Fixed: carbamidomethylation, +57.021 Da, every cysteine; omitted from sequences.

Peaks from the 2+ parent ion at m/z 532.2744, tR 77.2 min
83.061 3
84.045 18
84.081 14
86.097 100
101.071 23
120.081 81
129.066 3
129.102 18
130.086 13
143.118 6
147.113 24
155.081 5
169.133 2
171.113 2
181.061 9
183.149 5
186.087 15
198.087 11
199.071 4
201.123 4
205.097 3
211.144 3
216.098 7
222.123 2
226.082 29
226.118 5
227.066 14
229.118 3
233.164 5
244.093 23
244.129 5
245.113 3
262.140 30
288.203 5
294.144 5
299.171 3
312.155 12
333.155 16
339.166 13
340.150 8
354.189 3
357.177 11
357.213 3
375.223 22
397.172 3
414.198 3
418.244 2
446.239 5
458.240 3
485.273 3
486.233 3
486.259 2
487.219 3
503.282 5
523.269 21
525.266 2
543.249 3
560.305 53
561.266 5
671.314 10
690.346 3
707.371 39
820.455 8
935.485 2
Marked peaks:
- 147.113: y(1)
- 262.140: y(2)
- 375.223: y(3)
- 503.282: y(4)
- 560.305: y(5)
- 707.371: y(6)
- 354.189: y(6)++
- 820.455: y(7)
- 935.485: y(8)
- 244.093: b(2)
- 357.177: b(3)
- 561.266: b(5)
- 129.102: y(1)-H2O
- 130.086: y(1)-NH3
- 244.129: y(2)-H2O
- 245.113: y(2)-NH3
- 357.213: y(3)-H2O
- 485.273: y(4)-H2O
- 486.259: y(4)-NH3
- 690.346: y(6)-NH3
- 226.082: b(2)-H2O
- 227.066: b(2)-NH3
- 339.166: b(3)-H2O
- 340.150: b(3)-NH3
- 486.233: b(4)-H2O
- 487.219: b(4)-NH3
- 671.314: b(6)-H2O
- 101.071: a(1)
- 216.098: a(2)
- 523.269: prec-H2O++
- 186.087: internal GQ
- 201.123: internal DI-CO
- 205.097: internal FG
- 229.118: internal DI
- 299.171: internal GQL
- 333.155: internal FGQ
- 414.198: internal GQLD
- 446.239: internal IFGQ
- 84.045: Q-NH3 immonium
- 84.081: K-NH3 immonium
- 86.097: L/I immonium
- 120.081: F immonium
Best candidate: QDIFGQLDK (prob. 99%)
Formula: C47H74N12O16; Monoisotopic mass: 1062.5346 Da; Explained intensity: 87%; Bonds covered: 8 of 8; Source protein: Hydroxyacyl-coenzyme A dehydrogenase, mitochondrial (hadh, A0A8C4ENF5); Residues: 123-131; Protein's organism: Dicentrarchus labrax; Neutral mass: 1062.534 Da

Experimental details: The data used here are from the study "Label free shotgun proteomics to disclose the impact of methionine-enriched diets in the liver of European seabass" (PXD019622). Material from Dicentrarchus labrax was analysed. Sample details: material: liver; time: 85 days of feeding. The peptides result from digestion with trypsin. Run on Q Exactive.